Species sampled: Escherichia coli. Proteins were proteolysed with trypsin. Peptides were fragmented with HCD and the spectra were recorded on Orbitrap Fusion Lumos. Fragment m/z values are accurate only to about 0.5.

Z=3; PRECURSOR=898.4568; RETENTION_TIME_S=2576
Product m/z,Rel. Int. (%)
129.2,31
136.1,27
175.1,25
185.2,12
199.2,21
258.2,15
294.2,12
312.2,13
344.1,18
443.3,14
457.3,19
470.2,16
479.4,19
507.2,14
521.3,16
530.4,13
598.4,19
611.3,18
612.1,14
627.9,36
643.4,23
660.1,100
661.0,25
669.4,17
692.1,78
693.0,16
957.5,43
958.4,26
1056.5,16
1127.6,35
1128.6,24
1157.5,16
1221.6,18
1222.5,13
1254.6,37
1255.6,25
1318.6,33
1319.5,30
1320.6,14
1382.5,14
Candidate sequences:
* KELAGVAGC(cam)AVAIAPPEM(ox)YIDM(ox)AKR (99%)
Mods: carbamidomethylation on C9, oxidation on M18 and oxidation on M22
Formula: C116H193N31O36S3
Precursor mass error: +3.7 ppm
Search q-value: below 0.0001
Taxon: Escherichia coli
Residues the ladder does not order: K1-E2, L3-V6, G8-A10, I13-A14, P16-E17, M18-D21, M22-K24
Ions assigned:
175.1,y1
521.3,y4
530.4,y8++
643.4,y10++
1382.5,y11
692.1,y11++
258.2,b2
598.4,b6
669.4,b7
957.5,b10
479.4,b10++
1056.5,b11
1127.6,b12
136.1,imm. Y
958.4,b10 isotope
1128.6,b12 isotope